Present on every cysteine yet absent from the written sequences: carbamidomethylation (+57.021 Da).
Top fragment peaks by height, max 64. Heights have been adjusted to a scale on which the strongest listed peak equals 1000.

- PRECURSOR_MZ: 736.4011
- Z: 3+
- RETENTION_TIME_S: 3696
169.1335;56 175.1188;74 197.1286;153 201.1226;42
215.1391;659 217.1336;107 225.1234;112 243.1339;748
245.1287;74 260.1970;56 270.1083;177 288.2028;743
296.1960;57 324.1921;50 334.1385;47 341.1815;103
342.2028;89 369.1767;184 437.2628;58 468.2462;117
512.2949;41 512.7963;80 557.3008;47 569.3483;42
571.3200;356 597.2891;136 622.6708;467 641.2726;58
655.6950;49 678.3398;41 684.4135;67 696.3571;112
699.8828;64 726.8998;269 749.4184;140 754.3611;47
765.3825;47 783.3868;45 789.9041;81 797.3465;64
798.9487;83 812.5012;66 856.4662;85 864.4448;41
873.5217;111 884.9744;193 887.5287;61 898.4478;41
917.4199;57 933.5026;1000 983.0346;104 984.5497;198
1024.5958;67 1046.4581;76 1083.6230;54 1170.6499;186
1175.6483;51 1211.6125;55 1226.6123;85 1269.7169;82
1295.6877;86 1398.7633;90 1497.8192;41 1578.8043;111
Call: EIVPGDVVEVSVGDKIPADIR [very high]
Modified residues: none | Mass error: -1.4 ppm | Bond coverage: 15 of 20 | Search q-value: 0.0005 | Source protein: Calcium-transporting ATPase (PSYICH_LOCUS15424, A0A9P0DBF1) | Protein's organism: Psylliodes chrysocephalus | Observed mass: 2206.181 Da
Matched peaks: 175.1188 -> y1, 288.2028 -> y2, 571.3200 -> y5, 812.5012 -> y7, 984.5497 -> y9, 1083.6230 -> y10, 1170.6499 -> y11, 1269.7169 -> y12, 1398.7633 -> y13, 699.8828 -> y13 2+, 1497.8192 -> y14, 749.4184 -> y14 2+, 798.9487 -> y15 2+, 856.4662 -> y16 2+, 884.9744 -> y17 2+, 933.5026 -> y18 2+, 622.6708 -> y18 3+, 983.0346 -> y19 2+, 655.6950 -> y19 3+, 243.1339 -> b2, 342.2028 -> b3, 225.1234 -> b2-H2O, 324.1921 -> b3-H2O, 215.1391 -> a2, 169.1335 -> int. VP-CO, 197.1286 -> int. VP, 270.1083 -> int. PGD, 369.1767 -> int. VPGD, 468.2462 -> int. PGDVV, 597.2891 -> int. PGDVVE

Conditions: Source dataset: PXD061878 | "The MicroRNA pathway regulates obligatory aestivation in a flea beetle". The sample was taken from Psylliodes chrysocephalus. Recorded for this sample: material: whole body, adult females (pool of 4). Digestion protease: trypsin. Mass spectrometer: Q Exactive. Fragmentation method: HCD.